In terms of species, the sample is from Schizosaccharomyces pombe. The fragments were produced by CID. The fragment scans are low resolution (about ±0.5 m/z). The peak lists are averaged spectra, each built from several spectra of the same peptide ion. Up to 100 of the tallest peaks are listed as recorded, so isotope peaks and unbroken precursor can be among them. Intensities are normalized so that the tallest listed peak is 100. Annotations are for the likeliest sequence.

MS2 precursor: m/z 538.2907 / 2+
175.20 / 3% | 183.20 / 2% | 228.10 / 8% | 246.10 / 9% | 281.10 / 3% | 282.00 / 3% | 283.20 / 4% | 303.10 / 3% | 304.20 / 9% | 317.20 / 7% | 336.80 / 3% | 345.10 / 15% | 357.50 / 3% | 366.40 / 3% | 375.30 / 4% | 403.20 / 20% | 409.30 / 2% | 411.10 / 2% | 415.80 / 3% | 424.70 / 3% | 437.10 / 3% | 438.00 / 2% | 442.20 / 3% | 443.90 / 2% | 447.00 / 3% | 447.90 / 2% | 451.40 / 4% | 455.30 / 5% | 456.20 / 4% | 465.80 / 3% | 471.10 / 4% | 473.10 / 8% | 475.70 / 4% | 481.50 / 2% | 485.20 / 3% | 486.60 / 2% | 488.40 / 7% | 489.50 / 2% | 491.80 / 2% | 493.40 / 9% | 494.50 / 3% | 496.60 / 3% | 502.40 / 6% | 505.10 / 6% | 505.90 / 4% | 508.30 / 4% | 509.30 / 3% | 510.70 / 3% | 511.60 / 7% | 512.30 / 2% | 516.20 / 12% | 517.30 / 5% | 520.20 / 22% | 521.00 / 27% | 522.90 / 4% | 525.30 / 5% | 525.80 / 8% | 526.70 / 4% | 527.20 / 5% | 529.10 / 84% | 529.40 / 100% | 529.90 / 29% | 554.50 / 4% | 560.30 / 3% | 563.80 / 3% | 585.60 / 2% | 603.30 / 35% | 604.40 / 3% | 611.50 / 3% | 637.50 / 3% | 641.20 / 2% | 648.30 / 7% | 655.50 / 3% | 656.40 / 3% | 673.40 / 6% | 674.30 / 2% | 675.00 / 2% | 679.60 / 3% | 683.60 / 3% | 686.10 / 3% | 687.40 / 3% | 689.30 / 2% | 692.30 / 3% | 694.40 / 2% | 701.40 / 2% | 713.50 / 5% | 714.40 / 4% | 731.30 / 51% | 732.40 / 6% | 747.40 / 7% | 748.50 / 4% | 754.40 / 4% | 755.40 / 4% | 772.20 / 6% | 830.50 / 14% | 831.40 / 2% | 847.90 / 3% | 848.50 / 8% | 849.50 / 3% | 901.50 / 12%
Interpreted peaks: b3-H2O at 228.10; b3 at 246.10; y2 at 304.20; a4 at 317.20; b4 at 345.10; y3 at 403.20; b5-H2O at 455.30; y4 at 516.20; y4 M+1 at 517.30; p-H2O++ at 529.40; b6 at 560.30; y5 at 603.30; y5 M+1 at 604.40; b7 at 673.40; b7 M+1 at 674.30; y6 at 731.30; y6 M+1 at 732.40; b8-H2O at 754.40; y7 at 830.50; y7 M+1 at 831.40; y8 or b9 at 901.50
Call: SSAVQSLVER, probability 99%
Calculated monoisotopic mass: 1074.5669 Da; Share of listed intensity explained: 43%; Source protein: mRNA cleavage and polyadenylation specificity factor complex subunit pta1 (pta1, Q10222); Position in protein: 321-330; Protein's organism: Schizosaccharomyces pombe